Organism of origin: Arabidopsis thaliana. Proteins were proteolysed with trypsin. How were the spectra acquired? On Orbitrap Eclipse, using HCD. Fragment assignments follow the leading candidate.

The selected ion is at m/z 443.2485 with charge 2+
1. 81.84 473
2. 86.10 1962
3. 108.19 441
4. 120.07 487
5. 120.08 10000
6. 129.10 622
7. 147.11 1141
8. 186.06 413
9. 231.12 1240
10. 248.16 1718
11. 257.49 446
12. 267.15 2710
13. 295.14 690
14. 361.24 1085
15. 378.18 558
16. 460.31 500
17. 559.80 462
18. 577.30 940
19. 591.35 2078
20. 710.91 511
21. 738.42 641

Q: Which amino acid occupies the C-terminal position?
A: K = lysine.

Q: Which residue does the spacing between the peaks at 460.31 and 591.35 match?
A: Subtraction gives 131.04, which matches the residue mass of methionine (M) (131.04).

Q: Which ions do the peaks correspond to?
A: 86.10 imm. L/I, 120.08 imm. F, 129.10 y1-H2O, 147.11 y1, 231.12 int(MV), 248.16 y2, 267.15 a2, 295.14 b2, 361.24 y3, 378.18 int(FMV), 460.31 y4, 591.35 y5, 738.42 y6

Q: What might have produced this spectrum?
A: FFMVLTK [99%]

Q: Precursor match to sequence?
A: Calculated m/z: 443.2488; error: -0.6 ppm.

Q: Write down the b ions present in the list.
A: b2.